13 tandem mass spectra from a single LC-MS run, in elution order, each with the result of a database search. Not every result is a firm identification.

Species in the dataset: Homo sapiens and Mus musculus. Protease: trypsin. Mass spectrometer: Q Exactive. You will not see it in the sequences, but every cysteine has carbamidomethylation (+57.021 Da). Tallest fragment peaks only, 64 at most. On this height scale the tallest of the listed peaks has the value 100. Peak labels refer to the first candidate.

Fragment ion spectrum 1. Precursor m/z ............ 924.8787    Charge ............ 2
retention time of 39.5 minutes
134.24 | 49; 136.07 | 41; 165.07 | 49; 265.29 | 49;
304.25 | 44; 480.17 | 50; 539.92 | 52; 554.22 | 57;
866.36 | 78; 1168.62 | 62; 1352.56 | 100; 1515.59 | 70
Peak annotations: b18 1352.56, b10 866.36, b19 1515.59, y7 554.22, immonium Y 136.07
Assignment: GSRGGSGGSYGGGGSGGGYGGGSG, low
Precursor neutral mass: 1847.743 Da

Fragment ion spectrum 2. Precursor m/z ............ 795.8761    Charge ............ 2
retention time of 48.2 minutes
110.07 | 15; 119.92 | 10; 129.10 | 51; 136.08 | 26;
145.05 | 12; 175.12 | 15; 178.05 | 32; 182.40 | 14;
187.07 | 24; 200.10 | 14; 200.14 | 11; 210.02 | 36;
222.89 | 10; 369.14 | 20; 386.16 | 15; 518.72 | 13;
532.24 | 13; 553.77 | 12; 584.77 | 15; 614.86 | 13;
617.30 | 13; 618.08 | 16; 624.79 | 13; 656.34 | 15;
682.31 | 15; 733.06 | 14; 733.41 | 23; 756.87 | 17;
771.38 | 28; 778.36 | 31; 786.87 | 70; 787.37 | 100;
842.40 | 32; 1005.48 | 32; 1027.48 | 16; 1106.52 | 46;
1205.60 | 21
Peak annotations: parent-NH3++ 787.37, parent-H2O++ 786.87, y9 1106.52, y8 1005.48, y7 842.40, y6 771.38, immonium Y 136.08, int GE 187.07, y10 1205.60, b4-NH3 369.14, immonium H 110.07, y1 175.12, y5 656.34, b4 386.16, b2 200.10, y9++ 553.77
Assignment: QAGEVTYADAH(ox)KER, medium
Precursor neutral mass: 1589.738 Da

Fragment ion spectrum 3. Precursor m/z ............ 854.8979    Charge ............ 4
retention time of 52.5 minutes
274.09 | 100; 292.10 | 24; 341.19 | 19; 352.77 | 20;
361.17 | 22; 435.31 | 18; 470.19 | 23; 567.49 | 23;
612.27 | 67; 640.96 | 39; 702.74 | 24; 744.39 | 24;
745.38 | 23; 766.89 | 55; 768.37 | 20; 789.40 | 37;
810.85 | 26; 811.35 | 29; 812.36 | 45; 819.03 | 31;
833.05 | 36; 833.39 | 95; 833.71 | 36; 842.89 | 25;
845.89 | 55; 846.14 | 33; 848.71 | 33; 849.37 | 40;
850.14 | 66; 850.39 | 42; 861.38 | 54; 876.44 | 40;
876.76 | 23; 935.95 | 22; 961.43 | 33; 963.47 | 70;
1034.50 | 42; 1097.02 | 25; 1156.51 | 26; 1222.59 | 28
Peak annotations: y10 963.47, b12++ 612.27, parent-H2O++++ 850.14, b17++ 861.38, y11 1034.50, parent-NH3++++ 850.39, y9 876.44, b19+++ 640.96, y8 789.40, y13 1222.59, b16++ 810.85, y23++ 1097.02
Assignment: TGSHSEPQARGDPGDQTKAEGSSTASSGSQLAEGK at M+1, fairly high
Matched intensity: 36%
Precursor neutral mass: 3415.562 Da (M+1 peak)
Order not fixed by the main ion series: T1-D12, P13-Q16, K18-A19, E20-S22, S23-T24, G28-K35

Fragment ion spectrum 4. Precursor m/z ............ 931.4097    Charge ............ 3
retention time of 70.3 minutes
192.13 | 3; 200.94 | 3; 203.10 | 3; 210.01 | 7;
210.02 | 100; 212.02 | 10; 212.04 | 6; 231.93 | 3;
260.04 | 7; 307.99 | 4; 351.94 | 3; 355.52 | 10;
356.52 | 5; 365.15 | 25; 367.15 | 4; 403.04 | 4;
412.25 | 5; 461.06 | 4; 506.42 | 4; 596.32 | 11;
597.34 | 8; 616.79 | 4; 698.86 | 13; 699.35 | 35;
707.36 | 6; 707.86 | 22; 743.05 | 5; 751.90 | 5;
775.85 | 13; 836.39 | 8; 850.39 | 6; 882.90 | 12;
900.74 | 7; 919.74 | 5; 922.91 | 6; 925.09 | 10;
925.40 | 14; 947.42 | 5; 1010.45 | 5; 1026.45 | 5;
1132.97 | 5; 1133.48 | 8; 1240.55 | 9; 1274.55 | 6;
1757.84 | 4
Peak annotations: y13++ 775.85, y15++ 882.90, b12 1240.55, y19++ isotope 1133.48, y7 850.39, b10 1026.45, y8 947.42, y19++ 1132.97, b19-H2O++ 1010.45
Assignment: SRGPGAPCQDVDECARSPPPCTYGR at M+2, low
Precursor neutral mass: 2791.207 Da (M+2 peak)

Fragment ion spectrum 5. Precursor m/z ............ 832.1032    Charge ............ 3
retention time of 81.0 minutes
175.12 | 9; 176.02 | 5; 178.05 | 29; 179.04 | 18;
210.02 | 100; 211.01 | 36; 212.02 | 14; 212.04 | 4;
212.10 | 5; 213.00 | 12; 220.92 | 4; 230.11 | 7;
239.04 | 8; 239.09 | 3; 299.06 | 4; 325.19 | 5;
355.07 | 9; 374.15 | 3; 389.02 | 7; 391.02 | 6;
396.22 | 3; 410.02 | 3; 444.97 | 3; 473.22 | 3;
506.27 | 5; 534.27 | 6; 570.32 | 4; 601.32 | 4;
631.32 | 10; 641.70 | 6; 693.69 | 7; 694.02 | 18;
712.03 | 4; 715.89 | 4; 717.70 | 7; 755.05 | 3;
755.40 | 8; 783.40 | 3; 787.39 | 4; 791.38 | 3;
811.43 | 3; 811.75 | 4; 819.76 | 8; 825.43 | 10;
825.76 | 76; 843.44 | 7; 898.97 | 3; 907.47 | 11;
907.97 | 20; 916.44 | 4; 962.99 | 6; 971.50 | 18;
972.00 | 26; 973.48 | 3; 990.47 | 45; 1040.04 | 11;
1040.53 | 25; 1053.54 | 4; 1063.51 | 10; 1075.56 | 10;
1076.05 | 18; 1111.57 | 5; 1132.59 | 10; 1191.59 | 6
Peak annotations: parent-NH3+++ 825.76, y16++ isotope 972.00, y17++ isotope 1040.53, y15++ isotope 907.97, y18++ isotope 1076.05, y16++ 971.50, y15++ 907.47, y17++ 1040.04, parent-H2O+++ 825.43, b9 1063.51, y18++ 1075.56, y1 175.12, y14++ 843.44, b2 230.11, y16-NH3++ 962.99, b5-NH3 534.27, b2-H2O 212.10, b3-H2O 325.19, b4-H2O 396.22, y15-NH3++ 898.97
Assignment: QTIAHQQQQLTNLQMAAQRQR at M+2, fairly high
Matched intensity: 39%
Precursor neutral mass: 2493.288 Da (M+2 peak)
Order not fixed by the main ion series: Q1-T2, L10-Q20

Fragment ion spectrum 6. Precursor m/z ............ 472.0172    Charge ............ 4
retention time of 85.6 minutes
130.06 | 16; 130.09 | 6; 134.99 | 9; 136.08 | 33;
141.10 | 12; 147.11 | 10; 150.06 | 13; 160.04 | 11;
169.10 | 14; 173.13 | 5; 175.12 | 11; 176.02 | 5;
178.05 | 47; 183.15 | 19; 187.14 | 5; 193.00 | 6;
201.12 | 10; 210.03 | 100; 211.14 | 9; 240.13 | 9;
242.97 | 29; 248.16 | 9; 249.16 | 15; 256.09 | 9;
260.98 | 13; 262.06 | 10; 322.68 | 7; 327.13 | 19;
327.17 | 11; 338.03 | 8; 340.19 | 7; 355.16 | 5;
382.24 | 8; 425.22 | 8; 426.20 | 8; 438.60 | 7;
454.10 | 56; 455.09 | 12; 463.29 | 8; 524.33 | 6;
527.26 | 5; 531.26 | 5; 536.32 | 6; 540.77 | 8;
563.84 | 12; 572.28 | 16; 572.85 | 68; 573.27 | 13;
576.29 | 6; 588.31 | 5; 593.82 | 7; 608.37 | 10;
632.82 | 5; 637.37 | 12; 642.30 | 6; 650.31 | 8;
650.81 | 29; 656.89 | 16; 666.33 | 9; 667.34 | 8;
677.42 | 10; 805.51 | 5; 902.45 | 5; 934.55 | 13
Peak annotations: y10++ 572.85, int N(-nh3)SAA 327.13, y12++ 656.89, a2 169.10, b6 573.27, y8 934.55, y10-H2O++ 563.84, a4 327.17, y11++ 608.37, y1 147.11, y6 677.42, int N(-nh3)SA 256.09, y2 248.16, y4 463.29, b5 426.20, y10+++ 382.24, int PIE 340.19, y9++ 524.33, y1-NH3 130.09, y7 805.51, b4 355.16
Assignment: VN(-nh3)SAAFPAPIEKTISKTK, medium
Precursor neutral mass: 1884.040 Da

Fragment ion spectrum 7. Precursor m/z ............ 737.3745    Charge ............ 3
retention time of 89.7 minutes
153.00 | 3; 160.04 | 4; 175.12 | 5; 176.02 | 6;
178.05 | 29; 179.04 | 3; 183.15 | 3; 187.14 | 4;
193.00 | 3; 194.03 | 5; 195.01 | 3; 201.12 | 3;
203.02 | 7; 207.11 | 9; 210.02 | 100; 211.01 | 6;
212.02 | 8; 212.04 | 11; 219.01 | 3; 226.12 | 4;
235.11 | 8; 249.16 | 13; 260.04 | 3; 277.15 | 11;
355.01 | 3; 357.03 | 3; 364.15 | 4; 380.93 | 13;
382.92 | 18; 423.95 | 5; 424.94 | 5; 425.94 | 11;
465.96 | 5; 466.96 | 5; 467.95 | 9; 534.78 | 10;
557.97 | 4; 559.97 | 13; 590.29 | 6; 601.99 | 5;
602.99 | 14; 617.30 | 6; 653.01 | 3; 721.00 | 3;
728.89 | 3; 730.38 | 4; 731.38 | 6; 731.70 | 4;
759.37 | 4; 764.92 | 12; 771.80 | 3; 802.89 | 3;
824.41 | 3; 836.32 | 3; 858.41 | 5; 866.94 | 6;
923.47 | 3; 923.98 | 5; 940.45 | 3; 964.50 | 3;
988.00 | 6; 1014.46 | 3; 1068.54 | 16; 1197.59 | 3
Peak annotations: a2 207.11, b2 235.11, y7 isotope 731.38, y18++ 988.00, y16++ 866.94, y6 617.30, y1 175.12, b3 364.15, y7 730.38, y15++ 802.89
Assignment: YAELKDRLGQSSMLGEQGAR at M+1, fairly high
Matched intensity: 11%
Precursor neutral mass: 2209.102 Da (M+1 peak)
Order not fixed by the main ion series: Y1-A2, D6-M13, G15-A19

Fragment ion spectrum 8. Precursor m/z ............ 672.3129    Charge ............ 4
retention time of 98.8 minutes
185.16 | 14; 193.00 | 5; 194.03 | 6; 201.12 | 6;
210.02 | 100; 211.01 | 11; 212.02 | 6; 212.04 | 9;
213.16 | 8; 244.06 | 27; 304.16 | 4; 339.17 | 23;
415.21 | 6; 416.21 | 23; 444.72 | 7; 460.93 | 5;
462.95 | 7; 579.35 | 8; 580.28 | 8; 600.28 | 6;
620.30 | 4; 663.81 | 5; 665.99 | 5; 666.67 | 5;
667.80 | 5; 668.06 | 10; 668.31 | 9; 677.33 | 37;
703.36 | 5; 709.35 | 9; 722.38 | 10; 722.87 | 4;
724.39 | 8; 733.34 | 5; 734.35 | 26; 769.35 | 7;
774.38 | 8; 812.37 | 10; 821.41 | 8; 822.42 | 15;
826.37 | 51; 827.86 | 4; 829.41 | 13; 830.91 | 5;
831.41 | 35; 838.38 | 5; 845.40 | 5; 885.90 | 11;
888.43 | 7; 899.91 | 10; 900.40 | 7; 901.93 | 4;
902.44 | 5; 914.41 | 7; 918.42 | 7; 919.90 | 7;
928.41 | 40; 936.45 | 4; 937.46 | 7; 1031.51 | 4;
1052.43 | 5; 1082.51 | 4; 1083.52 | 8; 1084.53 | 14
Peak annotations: b18++ 826.37, b20++ 928.41, y6 677.33, y8 831.41, y7 734.35, y8++ 416.21, y6++ 339.17, parent-NH3++++ 668.06, b19++ 899.91, parent-NH3++++ isotope 668.31, y5 580.28, y16++ 774.38, b17++ 769.35, y9 888.43, y9++ 444.72, b20-NH3++ 919.90, b19+++ 600.28, b5 415.21, b8 733.34, parent-H2O++++ 667.80, b24++ 1082.51
Assignment: SGRGGNFGFGDSR(me)GGGGNFGPGPGSNFR, very low
Precursor neutral mass: 2685.222 Da

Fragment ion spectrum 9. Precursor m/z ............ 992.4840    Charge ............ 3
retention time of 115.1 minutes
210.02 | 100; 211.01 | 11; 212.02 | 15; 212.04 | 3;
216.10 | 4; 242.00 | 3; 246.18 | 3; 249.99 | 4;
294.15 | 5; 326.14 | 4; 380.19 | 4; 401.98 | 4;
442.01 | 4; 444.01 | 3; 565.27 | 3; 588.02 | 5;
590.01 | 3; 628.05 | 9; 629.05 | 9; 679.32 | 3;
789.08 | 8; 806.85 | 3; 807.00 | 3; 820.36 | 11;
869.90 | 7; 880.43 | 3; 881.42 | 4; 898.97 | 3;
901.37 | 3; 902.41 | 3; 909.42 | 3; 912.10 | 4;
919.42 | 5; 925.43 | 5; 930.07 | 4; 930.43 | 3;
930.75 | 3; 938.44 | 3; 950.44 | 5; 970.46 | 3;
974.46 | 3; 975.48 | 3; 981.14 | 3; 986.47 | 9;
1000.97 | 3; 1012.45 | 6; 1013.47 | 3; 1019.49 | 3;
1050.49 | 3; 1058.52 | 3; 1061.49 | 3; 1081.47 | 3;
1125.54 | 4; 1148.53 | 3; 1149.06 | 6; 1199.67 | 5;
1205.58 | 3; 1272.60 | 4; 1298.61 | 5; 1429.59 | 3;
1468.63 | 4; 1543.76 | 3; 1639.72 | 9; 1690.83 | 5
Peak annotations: parent-NH3+++ 986.47, y8 1012.45, y15++ 950.44, y7 925.43, y9 1125.54, b3 380.19, y10 1272.60, y16++ 1000.97, b6 679.32, y17++ 1050.49, b10-NH3 1058.52, b5 565.27, y20++ 1205.58
Assignment: ELHGQNPVVTPCNKQFLSQFEMQSR at M+1, fairly high
Matched intensity: 14%
Precursor neutral mass: 2974.430 Da (M+1 peak)
Order not fixed by the main ion series: E1-H3, G4-Q5, P7-V8, P11-Q15, Q19-R25

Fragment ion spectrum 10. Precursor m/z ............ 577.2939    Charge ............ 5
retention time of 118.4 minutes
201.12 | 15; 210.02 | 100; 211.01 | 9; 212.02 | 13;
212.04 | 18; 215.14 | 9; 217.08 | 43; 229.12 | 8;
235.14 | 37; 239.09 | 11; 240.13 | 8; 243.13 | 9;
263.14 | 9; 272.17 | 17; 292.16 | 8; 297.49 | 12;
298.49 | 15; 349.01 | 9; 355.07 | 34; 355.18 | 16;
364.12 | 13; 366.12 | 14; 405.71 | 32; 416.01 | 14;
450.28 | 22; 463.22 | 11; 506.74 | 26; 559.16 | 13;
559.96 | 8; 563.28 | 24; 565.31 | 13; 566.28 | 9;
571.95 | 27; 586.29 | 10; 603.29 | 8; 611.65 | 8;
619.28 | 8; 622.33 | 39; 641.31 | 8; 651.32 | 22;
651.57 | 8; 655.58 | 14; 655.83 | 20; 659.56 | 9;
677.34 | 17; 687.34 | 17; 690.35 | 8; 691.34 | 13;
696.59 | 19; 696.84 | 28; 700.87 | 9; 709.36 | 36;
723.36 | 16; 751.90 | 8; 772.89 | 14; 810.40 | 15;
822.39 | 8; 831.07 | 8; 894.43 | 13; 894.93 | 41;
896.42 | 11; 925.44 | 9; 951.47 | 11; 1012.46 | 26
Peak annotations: none
Assignment: none found
Precursor neutral mass: 2881.433 Da

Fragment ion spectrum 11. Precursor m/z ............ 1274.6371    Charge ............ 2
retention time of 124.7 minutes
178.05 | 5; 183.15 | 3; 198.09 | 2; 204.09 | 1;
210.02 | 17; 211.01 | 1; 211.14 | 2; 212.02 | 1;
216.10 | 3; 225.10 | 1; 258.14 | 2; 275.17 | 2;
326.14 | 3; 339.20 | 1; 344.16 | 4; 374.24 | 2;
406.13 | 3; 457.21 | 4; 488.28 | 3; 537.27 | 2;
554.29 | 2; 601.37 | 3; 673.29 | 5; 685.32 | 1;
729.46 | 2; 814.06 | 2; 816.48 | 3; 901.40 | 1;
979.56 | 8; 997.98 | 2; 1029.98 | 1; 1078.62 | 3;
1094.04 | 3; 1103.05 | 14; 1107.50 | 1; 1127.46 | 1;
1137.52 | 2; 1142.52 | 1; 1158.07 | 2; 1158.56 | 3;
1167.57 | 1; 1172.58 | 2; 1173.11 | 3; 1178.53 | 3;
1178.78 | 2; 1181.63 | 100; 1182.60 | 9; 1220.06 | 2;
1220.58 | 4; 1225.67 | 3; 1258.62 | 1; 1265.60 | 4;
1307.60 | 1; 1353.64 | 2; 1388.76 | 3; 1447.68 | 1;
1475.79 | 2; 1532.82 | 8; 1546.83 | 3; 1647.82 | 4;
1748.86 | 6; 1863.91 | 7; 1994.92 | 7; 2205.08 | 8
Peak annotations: y8 979.56, y13 1532.82, y14 1647.82, b3 344.16, parent-NH3++ 1265.60, y11 1388.76, b3-H2O 326.14, y19-NH3++ 1094.04, b2 216.10, y4 488.28, y7 816.48, y5 601.37, y9 1078.62, y2-NH3 258.14, b2-H2O 198.09, y12 1475.79, y2 275.17, b5 554.29, y20-NH3++ 1158.07, y3 374.24, y6 729.46, b5-NH3 537.27, int QPI 339.20
Assignment: NTQPIMNTN(deam)GSYFVYSKLNVQK at M+1, fairly high
Matched intensity: 23%
Precursor neutral mass: 2547.260 Da (M+1 peak)
Order not fixed by the main ion series: N1-T2, P4-I5, M6-T8, Y12-F13, Q21-K22

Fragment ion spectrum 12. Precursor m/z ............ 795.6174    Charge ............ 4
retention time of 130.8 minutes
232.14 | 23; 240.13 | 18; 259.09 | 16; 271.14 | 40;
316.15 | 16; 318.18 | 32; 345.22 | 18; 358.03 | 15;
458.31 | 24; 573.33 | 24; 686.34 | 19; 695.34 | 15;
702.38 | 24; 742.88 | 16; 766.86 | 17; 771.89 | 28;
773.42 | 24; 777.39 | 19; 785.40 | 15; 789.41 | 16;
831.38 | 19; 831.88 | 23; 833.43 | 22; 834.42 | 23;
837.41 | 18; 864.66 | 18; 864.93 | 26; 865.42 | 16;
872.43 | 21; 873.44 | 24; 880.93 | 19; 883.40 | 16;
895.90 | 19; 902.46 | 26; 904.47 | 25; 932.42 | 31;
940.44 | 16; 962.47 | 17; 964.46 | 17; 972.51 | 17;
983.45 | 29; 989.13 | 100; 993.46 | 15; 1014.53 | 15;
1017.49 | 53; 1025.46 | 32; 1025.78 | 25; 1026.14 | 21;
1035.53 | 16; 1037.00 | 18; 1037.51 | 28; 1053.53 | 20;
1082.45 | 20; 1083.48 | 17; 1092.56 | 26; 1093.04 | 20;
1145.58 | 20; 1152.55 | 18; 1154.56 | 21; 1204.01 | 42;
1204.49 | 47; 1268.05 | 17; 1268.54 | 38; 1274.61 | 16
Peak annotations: y9 1017.49, y20++ 1204.49, b20++ 1204.01, b3 271.14, y21++ 1268.54, int GIF 318.18, b25+++ 983.45, y8 902.46, y7 773.42, y5 573.33, y6 702.38, y4 458.31, y14++ isotope 831.88, y2 232.14, y18++ 1082.45, y10 1145.58, y15++ 895.90, b12-H2O++ 686.34, y14++ 831.38, y3 345.22, y13++ 766.86, y11 1274.61
Assignment: NVGIFLKN(deam)EDEEEEEEEKDEAEDLLGR, medium; or NVGIFLKNEDEEEEEEEKDEAEDLLGR at M+1, very low
A deamidated peptide is hard to tell from a heavier isotope of the unmodified one.
Precursor neutral mass: 3178.440 Da

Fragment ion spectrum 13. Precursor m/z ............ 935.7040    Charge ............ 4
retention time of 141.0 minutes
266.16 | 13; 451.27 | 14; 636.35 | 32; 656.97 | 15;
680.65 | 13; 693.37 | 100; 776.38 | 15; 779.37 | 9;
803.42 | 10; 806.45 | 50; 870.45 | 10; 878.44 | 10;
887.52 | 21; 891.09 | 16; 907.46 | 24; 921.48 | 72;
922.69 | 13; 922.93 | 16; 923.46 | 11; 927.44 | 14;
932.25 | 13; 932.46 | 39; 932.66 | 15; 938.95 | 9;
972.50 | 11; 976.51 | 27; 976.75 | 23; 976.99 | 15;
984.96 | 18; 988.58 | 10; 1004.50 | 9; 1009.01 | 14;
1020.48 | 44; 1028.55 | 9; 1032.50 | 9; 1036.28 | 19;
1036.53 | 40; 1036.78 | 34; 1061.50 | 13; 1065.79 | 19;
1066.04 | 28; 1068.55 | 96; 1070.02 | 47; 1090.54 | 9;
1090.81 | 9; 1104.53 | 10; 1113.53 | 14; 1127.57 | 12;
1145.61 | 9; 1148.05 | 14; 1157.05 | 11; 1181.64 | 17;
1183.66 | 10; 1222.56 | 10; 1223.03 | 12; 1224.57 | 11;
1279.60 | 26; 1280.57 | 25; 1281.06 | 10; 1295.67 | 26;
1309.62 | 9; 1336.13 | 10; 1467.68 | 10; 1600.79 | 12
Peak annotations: y6 693.37, y9 1068.55, y8 921.48, y7 806.45, b19++ 1070.02, b18++ 1020.48, b8 932.46, y5 636.35, y11 1295.67, b23++ 1279.60, b17++ 984.96, y10 1181.64, b24+++ 891.09, b13++ 776.38, b17+++ 656.97, b21-H2O++ 1148.05, y3 451.27, b20++ 1113.53, b16++ 927.44, b19-NH3++ 1061.50, b2 266.16, b18+++ 680.65, y14 1600.79, b10 1224.57, b21++ 1157.05, b24++ 1336.13, b20-H2O++ 1104.53, b7 803.42, b22++ 1222.56
Assignment: HKGYGFIEYEKAQSSQDAVSSMNLFDLGGQYLR at M+1, high
Matched intensity: 60%
Precursor neutral mass: 3738.787 Da (M+1 peak)
Order not fixed by the main ion series: H1-K2, G3-I7, Y9-E10, K11-Q13, S14-Q16, G29-Q30, Y31-R33